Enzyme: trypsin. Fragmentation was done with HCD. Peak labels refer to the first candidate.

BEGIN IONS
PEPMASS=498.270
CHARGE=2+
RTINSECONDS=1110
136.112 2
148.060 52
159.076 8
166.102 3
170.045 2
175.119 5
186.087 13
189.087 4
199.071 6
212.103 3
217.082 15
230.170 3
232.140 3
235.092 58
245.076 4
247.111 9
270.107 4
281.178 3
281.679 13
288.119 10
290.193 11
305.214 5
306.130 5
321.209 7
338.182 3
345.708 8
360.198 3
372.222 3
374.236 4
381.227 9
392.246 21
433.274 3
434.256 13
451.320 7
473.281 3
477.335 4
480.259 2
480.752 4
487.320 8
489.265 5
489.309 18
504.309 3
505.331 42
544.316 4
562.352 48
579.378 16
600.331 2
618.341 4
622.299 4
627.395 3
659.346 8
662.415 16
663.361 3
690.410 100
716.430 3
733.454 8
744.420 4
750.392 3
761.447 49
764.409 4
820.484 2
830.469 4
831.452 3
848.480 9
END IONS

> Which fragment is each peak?
- 148.060: y1
- 159.076: AS internal
- 186.087: GQ internal
- 217.082: y2-H2O
- 235.092: y2
- 288.119: y3-H2O
- 305.214: whole tag
- 306.130: y3
- 392.246: b1
- 477.335: a2
- 487.320: b2-H2O
- 489.265: p-H2O++
- 505.331: b2
- 562.352: b3
- 662.415: a4
- 690.410: b4
- 733.454: a5
- 744.420: b5-NH3
- 761.447: b5
- 820.484: a6
- 830.469: b6-H2O
- 831.452: b6-NH3
- 848.480: b6

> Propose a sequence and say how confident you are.
(tmtpro)-SLGQASE (0.99)